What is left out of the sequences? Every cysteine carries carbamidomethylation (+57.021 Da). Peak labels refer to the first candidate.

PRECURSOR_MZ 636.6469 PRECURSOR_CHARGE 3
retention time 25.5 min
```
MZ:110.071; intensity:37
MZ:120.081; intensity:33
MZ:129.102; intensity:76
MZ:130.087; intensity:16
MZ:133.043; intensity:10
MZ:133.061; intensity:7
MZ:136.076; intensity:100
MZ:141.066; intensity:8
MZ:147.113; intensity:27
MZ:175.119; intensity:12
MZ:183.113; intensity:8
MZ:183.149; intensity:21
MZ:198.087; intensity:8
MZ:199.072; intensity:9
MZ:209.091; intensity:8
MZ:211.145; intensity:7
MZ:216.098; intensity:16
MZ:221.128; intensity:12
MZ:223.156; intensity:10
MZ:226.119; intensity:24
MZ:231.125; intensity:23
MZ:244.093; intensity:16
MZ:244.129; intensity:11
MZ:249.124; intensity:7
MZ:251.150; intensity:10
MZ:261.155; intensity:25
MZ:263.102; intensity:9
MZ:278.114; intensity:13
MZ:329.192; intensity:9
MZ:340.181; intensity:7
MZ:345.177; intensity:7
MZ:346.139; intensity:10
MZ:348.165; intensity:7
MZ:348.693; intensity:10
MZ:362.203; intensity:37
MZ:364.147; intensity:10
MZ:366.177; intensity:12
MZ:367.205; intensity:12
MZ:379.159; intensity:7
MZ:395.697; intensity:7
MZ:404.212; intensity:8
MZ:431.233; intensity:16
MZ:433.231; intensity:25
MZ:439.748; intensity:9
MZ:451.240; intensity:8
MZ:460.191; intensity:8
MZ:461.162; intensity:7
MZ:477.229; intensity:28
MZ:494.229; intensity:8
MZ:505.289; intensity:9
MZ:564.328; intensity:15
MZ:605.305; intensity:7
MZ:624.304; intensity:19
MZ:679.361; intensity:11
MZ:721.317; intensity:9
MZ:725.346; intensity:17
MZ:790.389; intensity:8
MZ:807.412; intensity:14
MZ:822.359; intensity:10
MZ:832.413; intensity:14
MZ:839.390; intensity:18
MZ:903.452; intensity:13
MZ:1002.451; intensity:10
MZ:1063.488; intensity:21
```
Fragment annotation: y1 +K = 147.113; y2 +N = 261.155; y3 +T = 362.203; y4 +D = 477.229; y5 +F = 624.304; y6 +T = 725.346; y7 +N = 839.390; y8 +Y = 1002.451; b4 = 451.240; b5 +I = 564.328; b6 +D = 679.361; b6^2 = 340.181; b7 +Q = 807.412; b7^2 = 404.212; y1-H2O = 129.102; y1-NH3 = 130.087; y2-NH3 = 244.129; y3-NH3 = 345.177; y7-NH3 = 822.359; b4-H2O = 433.231; b7-NH3 = 790.389; b7-NH3^2 = 395.697; NT-H2O internal = 198.087; NT internal = 216.098; TF-CO internal = 221.128; HI-CO internal = 223.156; DQ internal = 244.093; TF internal = 249.124; HI internal = 251.150; FD internal = 263.102; YN internal = 278.114; HID internal = 366.177; YNT internal = 379.159; immonium H = 110.071; immonium F = 120.081; immonium Y = 136.076
Assignment: ANKHIDQVYNTFDTNK
P(correct): 0.99
Modified residues: none | Molecular formula: C83H126N24O28 | Precursor error: +0.8 ppm | Intensity explained: 69% | Stretches of unproven order: A1-H4

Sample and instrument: Sample details: run type: standard. Fragmentation used: HCD. The peptides are synthetic standards.